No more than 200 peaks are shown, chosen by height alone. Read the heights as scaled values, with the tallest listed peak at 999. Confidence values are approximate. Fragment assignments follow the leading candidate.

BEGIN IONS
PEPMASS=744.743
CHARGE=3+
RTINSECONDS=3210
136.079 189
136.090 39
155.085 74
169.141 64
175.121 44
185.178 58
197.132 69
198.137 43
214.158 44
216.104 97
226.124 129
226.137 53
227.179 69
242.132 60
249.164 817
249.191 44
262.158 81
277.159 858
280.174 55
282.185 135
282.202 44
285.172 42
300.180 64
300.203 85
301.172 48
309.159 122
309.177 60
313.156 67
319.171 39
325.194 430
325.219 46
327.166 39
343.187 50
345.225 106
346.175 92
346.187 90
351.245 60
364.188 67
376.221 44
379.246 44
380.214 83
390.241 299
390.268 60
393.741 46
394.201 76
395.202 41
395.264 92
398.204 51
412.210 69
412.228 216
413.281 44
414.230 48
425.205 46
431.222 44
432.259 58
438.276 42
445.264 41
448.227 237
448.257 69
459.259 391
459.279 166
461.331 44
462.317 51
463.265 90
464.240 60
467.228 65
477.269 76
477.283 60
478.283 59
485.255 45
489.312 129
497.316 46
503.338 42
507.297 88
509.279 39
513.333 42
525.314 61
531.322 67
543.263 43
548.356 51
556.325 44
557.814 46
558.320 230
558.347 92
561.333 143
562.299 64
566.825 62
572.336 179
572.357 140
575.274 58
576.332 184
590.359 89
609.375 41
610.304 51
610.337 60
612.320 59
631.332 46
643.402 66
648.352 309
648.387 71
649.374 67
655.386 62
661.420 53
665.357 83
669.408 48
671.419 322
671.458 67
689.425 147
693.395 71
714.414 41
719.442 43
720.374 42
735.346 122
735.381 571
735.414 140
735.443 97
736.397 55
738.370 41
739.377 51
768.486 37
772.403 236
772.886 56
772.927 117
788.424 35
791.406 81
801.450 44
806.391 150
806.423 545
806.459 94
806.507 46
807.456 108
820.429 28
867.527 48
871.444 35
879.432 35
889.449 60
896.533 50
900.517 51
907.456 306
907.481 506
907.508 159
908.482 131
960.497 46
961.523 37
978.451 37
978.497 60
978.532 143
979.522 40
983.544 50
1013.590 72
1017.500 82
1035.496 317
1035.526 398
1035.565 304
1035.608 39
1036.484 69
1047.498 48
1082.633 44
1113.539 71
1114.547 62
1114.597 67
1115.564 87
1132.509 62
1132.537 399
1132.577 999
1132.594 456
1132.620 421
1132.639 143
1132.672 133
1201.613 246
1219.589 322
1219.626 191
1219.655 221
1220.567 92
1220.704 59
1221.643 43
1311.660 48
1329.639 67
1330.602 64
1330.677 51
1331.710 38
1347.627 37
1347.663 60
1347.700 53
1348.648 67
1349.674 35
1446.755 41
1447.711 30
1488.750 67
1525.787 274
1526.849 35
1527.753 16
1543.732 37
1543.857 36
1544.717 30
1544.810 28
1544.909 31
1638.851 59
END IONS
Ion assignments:
y1 +R	175.121
y2 +S	262.158
y3 +W	448.227
y4 +L	561.333
y5 +S	648.352
y6 +S	735.381
y7 +A	806.423
y8 +T	907.456
y9 +A	978.532
y10 +G	1035.526
y11 +P	1132.577
y12 +S	1219.589
y12(2+)	610.304
y13 +Q	1347.663
y14 +V	1446.755
y15 +P	1543.732
y15(2+)	772.403
b2 +YL	277.159
b3 +I	390.241
b4 +V	489.312
b5 +S	576.332
b6 +L	689.425
b9 +PVQ	1013.590
y3-NH3	431.222
y3-NH3(2+)	216.104
y5-NH3	631.332
y7-H2O	788.424
y8-H2O	889.449
y9-H2O	960.497
y10-H2O	1017.500
y10-H2O(2+)	509.279
y11-H2O	1114.597
y11-NH3	1115.564
y12-H2O	1201.613
y13-H2O	1329.639
y13-NH3	1330.602
y13-H2O(2+)	665.357
y15-H2O	1525.787
y16-H2O	1638.851
y16-NH3(2+)	820.429
b5-H2O	558.320
b6-H2O	671.419
b7-H2O	768.486
b8-H2O	867.527
b10-H2O	1082.633
a1	136.079
a2	249.164
internal-PG	155.085
internal-PV	197.132
internal-LI	227.179
internal-QSP	313.156
internal-PGAT	327.166
internal-PGATA	398.204
internal-LIVS	413.281
internal-LPVQ	438.276
y6 isotope	736.397
y9 isotope	979.522
y13 isotope	1348.648
y15 isotope	1544.717
Leading candidate: YLIVSLPVQSPGATASSLWSR - very high, 99%
Modifications: none
Elemental formula: C102H162N26O30
Bonds covered: 19 of 20
Protein: V-type proton ATPase subunit C (LOC100273246, B4FSJ1)
Location: 5-25
Precursor neutral mass: 2231.207 Da

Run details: Species listed for the study: Arabidopsis thaliana and Zea mays. The proteins had been digested by trypsin. Measurements were performed with TripleTOF 5600 as the instrument.